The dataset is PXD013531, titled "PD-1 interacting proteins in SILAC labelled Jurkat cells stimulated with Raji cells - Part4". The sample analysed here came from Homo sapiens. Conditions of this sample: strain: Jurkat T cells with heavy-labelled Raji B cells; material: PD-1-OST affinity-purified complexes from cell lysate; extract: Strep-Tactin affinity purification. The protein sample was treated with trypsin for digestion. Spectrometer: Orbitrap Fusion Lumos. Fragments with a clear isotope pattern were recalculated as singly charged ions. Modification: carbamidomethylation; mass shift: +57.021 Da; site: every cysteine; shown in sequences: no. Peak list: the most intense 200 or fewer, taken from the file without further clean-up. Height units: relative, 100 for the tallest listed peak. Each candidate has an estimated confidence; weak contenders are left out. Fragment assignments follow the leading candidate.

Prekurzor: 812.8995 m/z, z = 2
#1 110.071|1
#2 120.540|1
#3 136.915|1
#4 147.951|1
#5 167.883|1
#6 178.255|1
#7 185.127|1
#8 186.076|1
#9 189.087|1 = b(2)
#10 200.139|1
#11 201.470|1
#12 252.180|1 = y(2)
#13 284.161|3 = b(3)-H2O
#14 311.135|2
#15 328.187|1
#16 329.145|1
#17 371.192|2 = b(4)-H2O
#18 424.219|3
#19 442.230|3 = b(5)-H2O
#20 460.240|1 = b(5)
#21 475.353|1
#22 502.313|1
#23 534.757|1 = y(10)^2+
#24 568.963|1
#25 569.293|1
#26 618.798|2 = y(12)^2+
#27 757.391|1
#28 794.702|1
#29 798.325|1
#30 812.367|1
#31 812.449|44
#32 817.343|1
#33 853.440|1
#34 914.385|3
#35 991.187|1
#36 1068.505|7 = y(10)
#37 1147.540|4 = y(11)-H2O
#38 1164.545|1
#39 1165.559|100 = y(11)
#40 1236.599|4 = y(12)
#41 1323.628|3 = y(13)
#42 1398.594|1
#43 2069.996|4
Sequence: TSLSAPPNSSSTENPK(+8.01) - 0.90
Modifications: a heavy SILAC label on K16 | Elemental formula: C60[13C]6H109N17[15N]2O28 | Error: +0.8 ppm | Bond coverage: 6 of 15 | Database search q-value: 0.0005 | Protein: Gamma-interferon-inducible protein 16 (IFI16, Q16666) | Neutral mass: 1623.784 Da | Residues the ladder does not order: T1-S2, P7-N14, P15-K16